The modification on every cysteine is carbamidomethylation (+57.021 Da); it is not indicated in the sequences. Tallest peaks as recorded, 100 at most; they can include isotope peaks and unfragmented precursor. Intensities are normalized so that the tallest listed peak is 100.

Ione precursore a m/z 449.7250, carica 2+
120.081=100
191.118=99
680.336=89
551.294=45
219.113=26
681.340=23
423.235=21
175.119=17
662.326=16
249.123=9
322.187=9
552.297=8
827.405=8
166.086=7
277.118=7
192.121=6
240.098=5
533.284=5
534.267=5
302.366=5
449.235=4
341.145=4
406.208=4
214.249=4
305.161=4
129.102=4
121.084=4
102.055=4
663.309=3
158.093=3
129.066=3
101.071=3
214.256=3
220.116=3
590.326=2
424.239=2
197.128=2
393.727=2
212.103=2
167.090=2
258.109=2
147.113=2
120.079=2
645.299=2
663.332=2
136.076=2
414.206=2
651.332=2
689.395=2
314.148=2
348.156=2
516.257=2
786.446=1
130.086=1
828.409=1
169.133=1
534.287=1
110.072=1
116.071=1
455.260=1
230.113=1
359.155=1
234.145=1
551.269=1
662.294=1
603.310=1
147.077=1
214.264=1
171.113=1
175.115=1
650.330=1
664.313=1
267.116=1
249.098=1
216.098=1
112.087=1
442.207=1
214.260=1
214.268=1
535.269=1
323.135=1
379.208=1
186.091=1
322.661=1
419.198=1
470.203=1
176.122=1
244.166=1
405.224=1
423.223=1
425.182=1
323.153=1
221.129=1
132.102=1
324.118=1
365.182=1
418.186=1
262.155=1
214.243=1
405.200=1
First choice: AFEQTFR
ID confidence: 99%
Runners-up: none in contention
Chemical formula: C41H59N11O12
Monoisotopic mass: 897.4345 Da
Error: +1.1 ppm
Matched intensity: 87%
Cleavages seen: 6 of 6
Observed mass: 897.435 Da
Order taken from the database: none
Ions assigned: 101.071 is imm(Q), 102.055 is imm(E), 112.087 is imm(R-NH3), 120.081 is imm(F), 121.084 is imm(F) 13C, 158.093 is y1-NH3, 175.119 is y1, 176.122 is y1 13C, 191.118 is a2, 192.121 is a2 13C, 212.103 is QT-H2O internal, 219.113 is b2, 220.116 is b2 13C, 221.129 is TF-CO internal, 230.113 is QT internal, 240.098 is EQ-H2O internal, 249.123 is TF internal, 258.109 is EQ internal, 277.118 is FE internal, 305.161 is y2-NH3, 322.187 is y2, 341.145 is EQT-H2O internal, 348.156 is b3, 359.155 is EQT internal, 405.200 is y6-H2O^2, 405.224 is y3-H2O, 406.208 is y3-NH3, 414.206 is y6^2, 423.235 is y3, 424.239 is y3 13C, 533.284 is y4-H2O, 534.267 is y4-NH3, 534.287 is y4-H2O 13C, 535.269 is y4-NH3 13C, 551.294 is y4, 552.297 is y4 13C, 662.326 is y5-H2O, 663.309 is y5-NH3, 663.332 is y5-H2O 13C, 664.313 is y5-NH3 13C, 680.336 is y5, 681.340 is y5 13C, 827.405 is y6, 828.409 is y6 13C

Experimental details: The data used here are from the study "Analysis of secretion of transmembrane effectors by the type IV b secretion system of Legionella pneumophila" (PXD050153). The sample comes from Legionella pneumophila. enzyme=trypsin. Instrument: Q Exactive, HCD.